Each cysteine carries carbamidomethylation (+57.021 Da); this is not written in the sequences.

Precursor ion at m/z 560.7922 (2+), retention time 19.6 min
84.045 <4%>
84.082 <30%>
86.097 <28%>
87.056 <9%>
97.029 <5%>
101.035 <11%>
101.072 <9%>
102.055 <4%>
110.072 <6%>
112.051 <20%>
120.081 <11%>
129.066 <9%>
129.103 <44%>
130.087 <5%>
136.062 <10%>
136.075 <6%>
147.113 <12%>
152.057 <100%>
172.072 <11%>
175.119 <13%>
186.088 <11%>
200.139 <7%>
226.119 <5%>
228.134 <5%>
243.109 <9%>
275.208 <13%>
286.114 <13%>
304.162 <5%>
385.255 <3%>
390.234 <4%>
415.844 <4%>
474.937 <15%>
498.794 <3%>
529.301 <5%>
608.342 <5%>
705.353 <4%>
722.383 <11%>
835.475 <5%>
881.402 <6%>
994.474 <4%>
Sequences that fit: {"[+43.0058]-GANINAFDKK": "firm, 99%"}
Mass error: +2.3 ppm; Intensity explained: 45%; Cleavages seen: 8 of 9; Neutral mass: 1119.570 Da
Matched peaks: 84.082 [Imm-K-NH3], 86.097 [Imm-L/I], 87.056 [Imm-N], 101.035 [b1], 120.081 [Imm-F], 129.103 [y1-H2O], 130.087 [y1-NH3], 147.113 [y1], 172.072 [b2], 275.208 [y2], 286.114 [b3], 390.234 [y3], 608.342 [y5], 705.353 [y6-NH3], 722.383 [y6], 835.475 [y7]

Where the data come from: The biological material was derived from Homo sapiens. Recorded for this sample: material: lung tissue; clinical group: lung squamous cell carcinoma tumor; method: label-free LC-MS/MS, Q Exactive, basic reversed-phase fractionation; fraction: bRPLC fraction 05. Protein cleavage by trypsin. Ions fragmented via HCD.